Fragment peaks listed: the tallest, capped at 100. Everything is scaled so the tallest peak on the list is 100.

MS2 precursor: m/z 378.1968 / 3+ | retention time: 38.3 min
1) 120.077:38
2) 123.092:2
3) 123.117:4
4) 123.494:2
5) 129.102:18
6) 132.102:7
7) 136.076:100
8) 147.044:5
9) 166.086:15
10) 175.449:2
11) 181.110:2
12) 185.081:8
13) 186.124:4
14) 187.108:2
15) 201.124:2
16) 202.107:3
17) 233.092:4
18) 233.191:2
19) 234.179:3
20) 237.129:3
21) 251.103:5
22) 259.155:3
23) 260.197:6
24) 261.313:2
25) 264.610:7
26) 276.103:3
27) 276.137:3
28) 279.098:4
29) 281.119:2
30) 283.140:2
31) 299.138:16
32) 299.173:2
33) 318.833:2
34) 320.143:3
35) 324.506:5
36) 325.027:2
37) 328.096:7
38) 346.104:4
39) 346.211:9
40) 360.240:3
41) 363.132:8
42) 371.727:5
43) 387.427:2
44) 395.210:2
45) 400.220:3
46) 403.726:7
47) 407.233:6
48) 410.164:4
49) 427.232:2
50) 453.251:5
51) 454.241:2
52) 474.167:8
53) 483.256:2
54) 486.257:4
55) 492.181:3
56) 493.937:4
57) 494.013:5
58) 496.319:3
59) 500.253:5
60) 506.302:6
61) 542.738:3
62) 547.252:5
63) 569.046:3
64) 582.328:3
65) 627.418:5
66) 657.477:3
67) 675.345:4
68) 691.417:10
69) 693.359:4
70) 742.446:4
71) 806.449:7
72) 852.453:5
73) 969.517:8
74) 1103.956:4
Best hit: YYDGKVM[Oxidation]KL
Confidence in the match: 0.99
Modified residues: oxidation on M7
Formula: C52H81N11O15S
Matched intensity: 43%
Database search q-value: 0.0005
Organism: Homo sapiens
Precursor neutral mass: 1131.569 Da
Fragment ions:
m/z 136.076: Imm-Y
m/z 299.138: a2
m/z 691.417: y6
m/z 346.211: y6²⁺
m/z 969.517: y8
m/z 132.102: y1
m/z 403.726: y7²⁺
m/z 806.449: y7
m/z 506.302: y4
m/z 260.197: y2
m/z 407.233: y3
m/z 627.418: y6-CH4SO
m/z 371.727: y7-CH4SO²⁺
m/z 742.446: y7-CH4SO
m/z 400.220: internal-DGKV
m/z 395.210: y7-NH3²⁺

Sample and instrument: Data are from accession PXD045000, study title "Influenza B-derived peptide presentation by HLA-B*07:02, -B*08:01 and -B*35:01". Sampled organism(s): Homo sapiens. Conditions of this sample: strain: C1R.B*35:01; material: B-lymphoblastoid cells; genotype: transfected with HLA-B*35:01; treatment: uninfected; extract: HLA class I peptides immunopurified with W6/32 antibody; fraction: pool 7. Take into account that no protease digestion was applied to these peptides. Instrument used: Q Exactive.